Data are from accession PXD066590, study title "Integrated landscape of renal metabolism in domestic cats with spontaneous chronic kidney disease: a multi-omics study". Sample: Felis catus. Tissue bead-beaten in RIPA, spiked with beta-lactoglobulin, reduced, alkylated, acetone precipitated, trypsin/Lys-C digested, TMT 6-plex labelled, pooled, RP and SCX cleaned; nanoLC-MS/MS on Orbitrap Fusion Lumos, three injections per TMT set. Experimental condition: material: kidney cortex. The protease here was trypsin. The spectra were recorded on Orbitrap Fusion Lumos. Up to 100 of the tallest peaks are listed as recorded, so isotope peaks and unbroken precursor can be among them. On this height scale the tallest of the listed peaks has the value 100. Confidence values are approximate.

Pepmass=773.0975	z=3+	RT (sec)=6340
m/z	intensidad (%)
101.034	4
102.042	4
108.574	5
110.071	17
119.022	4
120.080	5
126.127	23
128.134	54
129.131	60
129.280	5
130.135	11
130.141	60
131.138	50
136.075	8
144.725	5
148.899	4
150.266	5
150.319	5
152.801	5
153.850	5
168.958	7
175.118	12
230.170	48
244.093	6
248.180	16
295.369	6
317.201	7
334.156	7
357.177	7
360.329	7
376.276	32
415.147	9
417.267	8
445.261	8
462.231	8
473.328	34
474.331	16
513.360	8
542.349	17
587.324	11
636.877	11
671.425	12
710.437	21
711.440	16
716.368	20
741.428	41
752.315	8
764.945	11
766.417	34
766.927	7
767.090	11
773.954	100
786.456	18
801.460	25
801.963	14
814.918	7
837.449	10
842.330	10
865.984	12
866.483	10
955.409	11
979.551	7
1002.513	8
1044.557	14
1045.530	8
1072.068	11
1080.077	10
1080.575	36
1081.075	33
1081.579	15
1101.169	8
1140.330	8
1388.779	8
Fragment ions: 175.118 is y1 +R; 587.324 is y5; 716.368 is y6 +E; 1045.530 is y9 +TLD; 766.417 is y11^2 +K[TMT6plex]E; 317.201 is b1 +[TMT6plex]-S; 445.261 is b2 +Q; 671.425 is b4 +LI; 786.456 is b5 +D; 636.877 is b7^2 +K[TMT6plex]E; 801.460 is b10^2 +TLD; 865.984 is b11^2 +E; 979.551 is b13^2 +LN; 1072.068 is b15^2 +QG; 814.918 is y12-18^2; 417.267 is a2; 767.090 is prec-18^3; 357.177 is int ELN; 230.170 is intact tag; 126.127 is reporter; 128.134 is reporter; 129.131 is reporter; 130.135 is reporter; 130.141 is reporter; 131.138 is reporter; 766.927 is y11^2 iso1; 801.963 is b10^2 iso1; 866.483 is b11^2 iso1
Call: [TMT6plex]-SQLIDK[TMT6plex]ETLDELNQGR
P(correct): 99%
Other candidates: nothing close
PTMs: a TMT 6/10/11-plex tag on the N-terminus and a TMT 6/10/11-plex tag on K6
Chemical formula: C93[13C]8H171N25[15N]2O34
Calculated mass: 2316.2691 Da
Source protein: Epiplakin 1 (EPPK1, A0ABI7VST6)
Protein positions: 1540-1555
Species: Felis catus
Measured neutral mass: 2316.271 Da
Order taken from the database: K6-E7, T8-D10, L12-N13, Q14-G15